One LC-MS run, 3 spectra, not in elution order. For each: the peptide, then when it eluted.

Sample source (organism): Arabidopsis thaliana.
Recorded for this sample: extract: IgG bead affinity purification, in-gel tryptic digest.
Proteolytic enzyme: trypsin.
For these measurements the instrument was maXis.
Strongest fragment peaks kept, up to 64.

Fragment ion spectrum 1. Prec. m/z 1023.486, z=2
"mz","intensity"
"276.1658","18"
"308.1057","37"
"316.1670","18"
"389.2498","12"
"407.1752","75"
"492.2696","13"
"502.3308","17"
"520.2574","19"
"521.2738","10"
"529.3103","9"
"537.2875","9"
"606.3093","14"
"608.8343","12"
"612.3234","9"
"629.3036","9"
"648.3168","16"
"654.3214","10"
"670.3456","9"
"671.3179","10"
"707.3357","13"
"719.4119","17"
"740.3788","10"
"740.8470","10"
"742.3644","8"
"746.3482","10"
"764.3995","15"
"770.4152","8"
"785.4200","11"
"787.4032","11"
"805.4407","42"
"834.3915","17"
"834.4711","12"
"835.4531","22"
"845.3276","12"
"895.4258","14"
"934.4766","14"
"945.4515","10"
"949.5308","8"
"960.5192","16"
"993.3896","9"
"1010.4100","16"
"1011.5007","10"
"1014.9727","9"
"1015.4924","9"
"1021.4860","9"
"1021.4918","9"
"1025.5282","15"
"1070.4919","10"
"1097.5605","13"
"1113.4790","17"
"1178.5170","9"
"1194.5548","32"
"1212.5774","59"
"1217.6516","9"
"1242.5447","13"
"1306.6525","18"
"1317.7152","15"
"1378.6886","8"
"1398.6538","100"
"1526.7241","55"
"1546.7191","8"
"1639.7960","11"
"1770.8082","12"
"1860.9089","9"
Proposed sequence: FC[Carbamidomethyl]VLQWDYESSELITR
How sure: very strong, 99%
Peak identities: 276.1658 y2, 308.1057 b2, 389.2498 y3, 407.1752 b3, 502.3308 y4, 520.2574 b4, 648.3168 b5, 805.4407 y7, 834.3915 b6, 934.4766 y8, 1014.9727 precursor-NH3++, 1097.5605 y9, 1194.5548 y10-H2O, 1212.5774 y10, 1398.6538 y11, 1526.7241 y12, 1639.7960 y13, 1770.8082 b14
Eluted at 64.2 min

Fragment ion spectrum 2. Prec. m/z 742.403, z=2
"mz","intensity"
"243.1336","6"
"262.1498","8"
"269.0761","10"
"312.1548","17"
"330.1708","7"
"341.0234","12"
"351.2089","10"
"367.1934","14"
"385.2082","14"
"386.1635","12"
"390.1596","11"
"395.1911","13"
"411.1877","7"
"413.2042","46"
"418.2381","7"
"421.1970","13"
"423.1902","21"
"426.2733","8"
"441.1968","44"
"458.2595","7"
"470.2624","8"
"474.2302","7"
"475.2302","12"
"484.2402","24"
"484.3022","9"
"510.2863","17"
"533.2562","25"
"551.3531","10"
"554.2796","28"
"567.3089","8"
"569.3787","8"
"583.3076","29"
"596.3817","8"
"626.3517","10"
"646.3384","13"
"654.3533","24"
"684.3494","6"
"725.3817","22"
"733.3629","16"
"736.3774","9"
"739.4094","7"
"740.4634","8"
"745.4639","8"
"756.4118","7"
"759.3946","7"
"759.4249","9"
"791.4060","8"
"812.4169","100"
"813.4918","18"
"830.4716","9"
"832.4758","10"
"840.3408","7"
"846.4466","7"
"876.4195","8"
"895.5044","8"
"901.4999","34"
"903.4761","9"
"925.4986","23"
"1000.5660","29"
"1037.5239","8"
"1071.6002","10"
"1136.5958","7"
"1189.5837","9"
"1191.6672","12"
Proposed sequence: [Gln->pyro-Glu]-QTSLAVAALLGAEEK
How sure: very strong, 99%
Peak identities: 385.2082 a4, 395.1911 b4-H2O, 413.2042 b4, 484.2402 b5, 533.2562 y5, 583.3076 b6, 646.3384 y6, 725.3817 b8, 759.4249 y7, 901.4999 y9, 1000.5660 y10, 1071.6002 y11
Eluted at 71.3 min

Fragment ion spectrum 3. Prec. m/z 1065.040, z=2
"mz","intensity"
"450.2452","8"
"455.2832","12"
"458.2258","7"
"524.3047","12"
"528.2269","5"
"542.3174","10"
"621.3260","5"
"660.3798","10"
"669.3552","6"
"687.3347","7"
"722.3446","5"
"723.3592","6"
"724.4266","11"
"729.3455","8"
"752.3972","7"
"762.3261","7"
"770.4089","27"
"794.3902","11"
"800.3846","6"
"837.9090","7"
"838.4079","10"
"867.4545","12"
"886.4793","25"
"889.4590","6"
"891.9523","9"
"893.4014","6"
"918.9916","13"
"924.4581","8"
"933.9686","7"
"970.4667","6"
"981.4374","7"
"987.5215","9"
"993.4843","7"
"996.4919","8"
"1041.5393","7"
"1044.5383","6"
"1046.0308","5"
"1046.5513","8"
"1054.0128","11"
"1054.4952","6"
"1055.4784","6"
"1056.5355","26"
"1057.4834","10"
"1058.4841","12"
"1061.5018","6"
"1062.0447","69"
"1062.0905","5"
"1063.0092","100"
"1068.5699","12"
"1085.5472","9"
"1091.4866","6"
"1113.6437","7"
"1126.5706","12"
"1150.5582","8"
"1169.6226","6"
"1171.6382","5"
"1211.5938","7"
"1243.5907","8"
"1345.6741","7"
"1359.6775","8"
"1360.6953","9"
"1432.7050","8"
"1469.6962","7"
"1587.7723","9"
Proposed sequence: IVLESPMPSMGTPEPLFQR
How sure: very strong, 99%
Peak identities: 450.2452 y3, 455.2832 b4, 524.3047 b5-H2O, 542.3174 b5, 660.3798 y5, 752.3972 b7-H2O, 770.4089 b7, 794.3902 y14++, 837.9090 y15++, 838.4079 y15++ M+1, 867.4545 b8, 886.4793 y7, 893.4014 y16-H2O++, 987.5215 y8, 1044.5383 y9, 1056.5355 precursor-NH3++, 1085.5472 b10, 1243.5907 b12, 1359.6775 y12, 1469.6962 b14, 1587.7723 y14
Eluted at 60.7 min